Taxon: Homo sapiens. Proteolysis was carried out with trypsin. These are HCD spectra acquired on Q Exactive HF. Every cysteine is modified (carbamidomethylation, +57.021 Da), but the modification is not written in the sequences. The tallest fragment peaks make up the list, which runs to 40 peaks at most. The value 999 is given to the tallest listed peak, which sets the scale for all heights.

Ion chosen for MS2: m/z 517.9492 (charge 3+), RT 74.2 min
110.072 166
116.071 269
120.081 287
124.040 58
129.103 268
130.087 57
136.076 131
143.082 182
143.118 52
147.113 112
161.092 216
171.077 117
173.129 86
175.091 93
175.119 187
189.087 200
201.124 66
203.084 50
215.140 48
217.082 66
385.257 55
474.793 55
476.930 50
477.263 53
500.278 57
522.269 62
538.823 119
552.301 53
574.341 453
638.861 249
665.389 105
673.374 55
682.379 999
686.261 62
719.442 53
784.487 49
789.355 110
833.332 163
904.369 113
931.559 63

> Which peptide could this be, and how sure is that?
STSEAQFFLRPLR
How sure: 0.99
Other contenders: none close

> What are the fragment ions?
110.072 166 ?
116.071 269 ?
120.081 287 immonium F
124.040 58 ?
129.103 268 ?
130.087 57 ?
136.076 131 ?
143.082 182 ?
143.118 52 ?
147.113 112 ?
161.092 216 a2
171.077 117 b2-H2O
173.129 86 ?
175.091 93 ?
175.119 187 y1
189.087 200 b2
201.124 66 ?
203.084 50 ?
215.140 48 ?
217.082 66 int SE
385.257 55 y3
474.793 55 y7^2+
476.930 50 ?
477.263 53 ?
500.278 57 ?
522.269 62 ?
538.823 119 y8^2+
552.301 53 ?
574.341 453 y9^2+
638.861 249 y10^2+
665.389 105 ?
673.374 55 y11-H2O^2+
682.379 999 y11^2+
686.261 62 ?
719.442 53 ?
784.487 49 y6-NH3
789.355 110 ?
833.332 163 ?
904.369 113 ?
931.559 63 y7-NH3

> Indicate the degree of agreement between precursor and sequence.
The theoretical m/z is 517.9475, which gives an error of +3.4 ppm.

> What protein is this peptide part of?
Contactin-associated protein 1 (CNTNAP1, P78357), residues 765 to 777.